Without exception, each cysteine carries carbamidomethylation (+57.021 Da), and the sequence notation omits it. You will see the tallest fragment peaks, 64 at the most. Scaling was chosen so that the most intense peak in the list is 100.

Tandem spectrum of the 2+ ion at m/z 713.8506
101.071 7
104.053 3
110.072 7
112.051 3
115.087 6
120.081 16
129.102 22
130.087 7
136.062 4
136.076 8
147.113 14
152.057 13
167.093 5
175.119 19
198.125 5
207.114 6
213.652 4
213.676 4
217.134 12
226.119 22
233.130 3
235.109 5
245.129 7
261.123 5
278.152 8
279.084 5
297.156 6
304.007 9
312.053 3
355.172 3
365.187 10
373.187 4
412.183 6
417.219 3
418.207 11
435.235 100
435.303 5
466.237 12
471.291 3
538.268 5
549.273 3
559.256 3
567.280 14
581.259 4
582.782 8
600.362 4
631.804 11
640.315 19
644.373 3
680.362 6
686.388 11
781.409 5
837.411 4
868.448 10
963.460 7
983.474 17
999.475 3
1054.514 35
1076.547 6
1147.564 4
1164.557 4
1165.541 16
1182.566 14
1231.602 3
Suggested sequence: FPQADSTLTTSMK
Chance of being right: 99%
Competing matches: none found
PTMs: none; Theoretical neutral mass: 1425.6810 Da; Precursor mass error: +4.0 ppm; Cleavages seen: 12 of 12; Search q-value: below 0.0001; Residues the ladder does not order: none
Assigned peaks:
101.071: immonium Q
104.053: immonium M
120.081: immonium F
129.102: y1-H2O
130.087: y1-NH3
147.113: y1
198.125: int. PQ-CO
217.134: a2
226.119: int. PQ
245.129: b2
261.123: y2-NH3
278.152: y2
297.156: int. PQA
355.172: b3-H2O
365.187: y3
373.187: b3
412.183: int. PQAD
466.237: y4
549.273: y5-H2O
559.256: b5
567.280: y5
582.782: y11-H2O²⁺
631.804: y12-NH3²⁺
640.315: y12²⁺
680.362: y6
781.409: y7
868.448: y8
983.474: y9
1054.514: y10
1164.557: y11-H2O
1165.541: y11-NH3
1182.566: y11

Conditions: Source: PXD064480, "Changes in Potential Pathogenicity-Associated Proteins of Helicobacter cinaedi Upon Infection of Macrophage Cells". Material from Helicobacter cinaedi CCUG 18818 = ATCC BAA-847 was analysed. Proteome of Helicobacter cinaedi strain BAA-847 was profiled under standard culture conditions and after 24 h infection of M1-type macrophages derived from donor blood, to find proteins linked to pathogenicity and foam cell formation. The digestion used trypsin. Measurements were performed with Q Exactive HF as the instrument.